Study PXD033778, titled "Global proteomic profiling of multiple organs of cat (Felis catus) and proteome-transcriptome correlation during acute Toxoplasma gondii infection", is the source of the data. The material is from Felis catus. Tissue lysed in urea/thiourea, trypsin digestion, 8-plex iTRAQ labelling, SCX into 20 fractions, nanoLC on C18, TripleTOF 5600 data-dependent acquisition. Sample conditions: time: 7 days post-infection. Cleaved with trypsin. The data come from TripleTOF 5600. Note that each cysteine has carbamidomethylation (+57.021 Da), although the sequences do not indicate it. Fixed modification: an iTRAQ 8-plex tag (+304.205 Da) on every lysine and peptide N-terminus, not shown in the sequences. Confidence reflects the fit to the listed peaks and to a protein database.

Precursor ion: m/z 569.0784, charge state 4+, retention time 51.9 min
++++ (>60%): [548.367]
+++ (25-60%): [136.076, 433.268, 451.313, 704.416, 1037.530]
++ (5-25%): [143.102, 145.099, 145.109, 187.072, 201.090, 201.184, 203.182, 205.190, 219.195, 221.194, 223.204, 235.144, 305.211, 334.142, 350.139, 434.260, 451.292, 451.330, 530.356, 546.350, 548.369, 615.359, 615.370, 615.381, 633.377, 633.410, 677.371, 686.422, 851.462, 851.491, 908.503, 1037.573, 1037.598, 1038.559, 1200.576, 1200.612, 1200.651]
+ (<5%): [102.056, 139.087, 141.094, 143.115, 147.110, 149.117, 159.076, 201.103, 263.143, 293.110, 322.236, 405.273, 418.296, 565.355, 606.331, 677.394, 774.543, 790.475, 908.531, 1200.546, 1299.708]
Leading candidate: QLSAFGEYVAEILPK (confidence 0.99)
Modifications: only the fixed ones
Formula: C92[13C]14H169N23[15N]2O29
Mass error: -3.7 ppm
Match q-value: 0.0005
Protein: NADH dehydrogenase [ubiquinone] iron-sulfur protein 3, mitochondrial (NDUFS3, A0ABI7Y8K6)
Location: 120-134
Taxon: Felis catus
Precursor neutral mass: 2272.284 Da
Labelled peaks:
451.313: y1
548.369: y2
774.543: y4
433.268: b1
546.350: b2
633.377: b3
704.416: b4
851.491: b5
908.503: b6
1037.573: b7
1200.612: b8
1299.708: b9
530.356: y2-H2O
615.381: b3-H2O
686.422: b4-H2O
405.273: a1
102.056: imm E
136.076: imm Y
305.211: intact tag